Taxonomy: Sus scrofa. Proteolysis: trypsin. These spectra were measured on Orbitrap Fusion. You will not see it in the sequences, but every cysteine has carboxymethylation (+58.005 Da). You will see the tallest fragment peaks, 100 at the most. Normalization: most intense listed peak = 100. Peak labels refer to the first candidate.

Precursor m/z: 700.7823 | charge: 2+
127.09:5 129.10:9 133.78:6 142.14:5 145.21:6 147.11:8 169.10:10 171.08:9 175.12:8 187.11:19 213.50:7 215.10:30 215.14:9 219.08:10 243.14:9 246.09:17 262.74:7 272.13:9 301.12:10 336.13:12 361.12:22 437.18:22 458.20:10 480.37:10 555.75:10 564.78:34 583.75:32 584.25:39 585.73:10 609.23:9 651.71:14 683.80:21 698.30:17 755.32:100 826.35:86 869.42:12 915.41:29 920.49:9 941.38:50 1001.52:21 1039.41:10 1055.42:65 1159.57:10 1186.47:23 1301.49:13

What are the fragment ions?
mz,ion
175.12,y1
187.11,a2
215.10,b2
246.09,internal MN
301.12,internal NDA
336.13,y2
361.12,internal DMN
437.18,y3
584.25,y4
698.30,y5
755.32,y6
826.35,y7
941.38,y8
1055.42,y9
1186.47,y10
1301.49,y11

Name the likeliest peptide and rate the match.
VDMNDAGNFTCR
Confidence in the match: firm